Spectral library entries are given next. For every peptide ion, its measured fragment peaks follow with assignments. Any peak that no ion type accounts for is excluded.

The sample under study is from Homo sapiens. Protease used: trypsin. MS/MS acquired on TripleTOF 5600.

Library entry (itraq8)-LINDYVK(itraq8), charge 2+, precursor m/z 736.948
305.212 6 whole tag
390.307 13 a1
418.296 35 b1
451.315 22 y1
531.384 6 b2
713.454 5 y3
760.452 24 b4
828.474 3 y4
923.527 3 b5
942.511 3 y5
1022.581 11 b6
1472.885 100 precursor
Confidence: 98%

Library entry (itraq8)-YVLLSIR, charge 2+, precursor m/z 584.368
175.120 66 y1
271.181 27 y2-NH3
440.282 87 a1
468.272 100 b1
567.347 99 b2
601.401 73 y5
680.431 27 b3
700.483 100 y6
880.550 27 b5
975.625 13 b6-H2O
Confidence: 90%

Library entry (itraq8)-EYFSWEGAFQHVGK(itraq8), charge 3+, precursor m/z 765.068
110.072 54 immonium H
136.077 25 immonium Y
159.092 25 immonium W
276.132 14 internal-GAF
305.213 17 whole tag
434.254 64 b1
451.320 29 y1
508.345 100 y2
597.314 11 b2
607.403 46 y3
716.391 11 a3
744.379 32 b3
744.463 11 y4
831.419 28 b4
1128.518 13 b6-H2O
1146.531 14 b6
1274.600 7 b8
Confidence: 99%